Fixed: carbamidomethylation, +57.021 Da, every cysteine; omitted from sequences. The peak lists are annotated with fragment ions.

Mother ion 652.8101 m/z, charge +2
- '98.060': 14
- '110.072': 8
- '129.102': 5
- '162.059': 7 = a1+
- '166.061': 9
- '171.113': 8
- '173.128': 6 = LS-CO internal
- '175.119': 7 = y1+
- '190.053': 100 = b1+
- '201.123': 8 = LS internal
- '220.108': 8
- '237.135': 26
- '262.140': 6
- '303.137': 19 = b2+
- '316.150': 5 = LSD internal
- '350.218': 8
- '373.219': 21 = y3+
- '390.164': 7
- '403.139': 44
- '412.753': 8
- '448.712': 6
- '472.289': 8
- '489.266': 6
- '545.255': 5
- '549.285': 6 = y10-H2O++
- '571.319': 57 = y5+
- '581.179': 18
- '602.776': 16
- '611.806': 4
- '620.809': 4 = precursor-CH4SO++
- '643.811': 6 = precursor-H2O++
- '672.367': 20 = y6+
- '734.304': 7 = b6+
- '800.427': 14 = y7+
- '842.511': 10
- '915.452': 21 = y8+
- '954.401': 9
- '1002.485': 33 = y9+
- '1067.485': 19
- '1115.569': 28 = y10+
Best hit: (ac)-M(ox)LSDQTPTPTR
Confidence: 0.99
Other possibilities: n/a
Elemental formula: C53H89N15O21S | Share of listed intensity explained: 60% | Protein match: Cyclic AMP-responsive element-binding protein 5 (CREB5, Q02930) | Position in protein: 54-64 | Organism: Homo sapiens | Residues the ladder does not order: P7-T8, P9-T10

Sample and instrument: Taxon: Homo sapiens. Recorded for this sample: strain: U2OS; extract: His10-SUMO-2 conjugate purification (denaturing). Note that fragmentation was by HCD.